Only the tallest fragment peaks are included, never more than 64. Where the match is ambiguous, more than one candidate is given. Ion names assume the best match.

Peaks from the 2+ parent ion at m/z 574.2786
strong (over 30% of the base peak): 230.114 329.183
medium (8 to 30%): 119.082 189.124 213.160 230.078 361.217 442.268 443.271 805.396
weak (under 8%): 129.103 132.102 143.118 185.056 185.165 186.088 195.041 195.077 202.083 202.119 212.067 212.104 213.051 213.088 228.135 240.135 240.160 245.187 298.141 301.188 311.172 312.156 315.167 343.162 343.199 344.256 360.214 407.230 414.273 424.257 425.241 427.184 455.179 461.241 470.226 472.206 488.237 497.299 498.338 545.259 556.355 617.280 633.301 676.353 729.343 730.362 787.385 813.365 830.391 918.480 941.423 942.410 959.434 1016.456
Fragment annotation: 132.102: y1; 189.124: y2; 202.083: a2; 212.067: b2-H2O; 213.051: b2-NH3; 230.078: b2; 315.167: a3; 343.162: b3; 455.179: b4-NH3; 472.206: b4; 488.237: internal EKET; 676.353: y6; 729.343: b6; 787.385: y7-H2O; 805.396: y7; 813.365: b7-NH3; 830.391: b7; 918.480: y8; 941.423: b8-H2O; 942.410: b8-NH3; 959.434: b8; 1016.456: b9
Plausible peptides: {"DNLEKETEGL": 0.99}
Calculated monoisotopic mass: 1146.5404 Da
Explained intensity: 21%
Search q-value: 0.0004
Taxon: Homo sapiens
Order not shown by the fragments: D1-N2, K5-E6

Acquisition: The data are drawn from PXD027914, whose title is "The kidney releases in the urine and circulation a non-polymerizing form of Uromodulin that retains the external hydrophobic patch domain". The material is from Homo sapiens. Protein digestion was performed with chymotrypsin. Fragmentation was done with HCD.